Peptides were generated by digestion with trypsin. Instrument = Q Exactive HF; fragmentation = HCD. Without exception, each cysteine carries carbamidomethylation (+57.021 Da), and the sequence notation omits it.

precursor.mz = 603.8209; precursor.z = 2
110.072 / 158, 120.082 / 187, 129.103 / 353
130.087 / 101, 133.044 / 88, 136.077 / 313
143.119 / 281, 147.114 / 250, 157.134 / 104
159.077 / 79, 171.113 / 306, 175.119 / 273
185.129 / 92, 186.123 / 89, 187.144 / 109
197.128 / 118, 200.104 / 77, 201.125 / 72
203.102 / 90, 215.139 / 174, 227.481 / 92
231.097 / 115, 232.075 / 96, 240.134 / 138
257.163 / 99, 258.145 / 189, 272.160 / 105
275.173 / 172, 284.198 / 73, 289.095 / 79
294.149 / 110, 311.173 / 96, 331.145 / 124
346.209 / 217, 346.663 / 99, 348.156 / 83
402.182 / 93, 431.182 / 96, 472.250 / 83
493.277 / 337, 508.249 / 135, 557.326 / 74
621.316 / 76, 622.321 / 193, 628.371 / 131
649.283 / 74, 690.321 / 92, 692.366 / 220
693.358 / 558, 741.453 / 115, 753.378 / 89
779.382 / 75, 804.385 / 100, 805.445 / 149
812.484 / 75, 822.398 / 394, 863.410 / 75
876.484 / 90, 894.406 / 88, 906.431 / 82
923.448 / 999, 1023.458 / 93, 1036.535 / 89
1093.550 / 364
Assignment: IGCAIAIDVM[+15.9949]K
Probability correct: 0.90
Mods: oxidation on M10; Calculated monoisotopic mass: 1205.6148 Da; Precursor error: +10.3 ppm; Intensity explained: 32%; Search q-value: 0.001; Precursor neutral mass: 1205.627 Da
Identified fragments: 1093.550 = y10; 129.103 = y1-H2O; 171.113 = b2; 143.119 = a2; 147.114 = y1; 692.366 = y6; 805.445 = y7; 508.249 = y4; 628.371 = y6-CH4SO; 331.145 = b3; 741.453 = y7-CH4SO; 294.149 = y2; 130.087 = y1-NH3; 311.173 = y5++; 402.182 = b4; 876.484 = y8; 1036.535 = y9; 133.044 = C(cam) immonium; 289.095 = internal-GCA; 621.316 = y5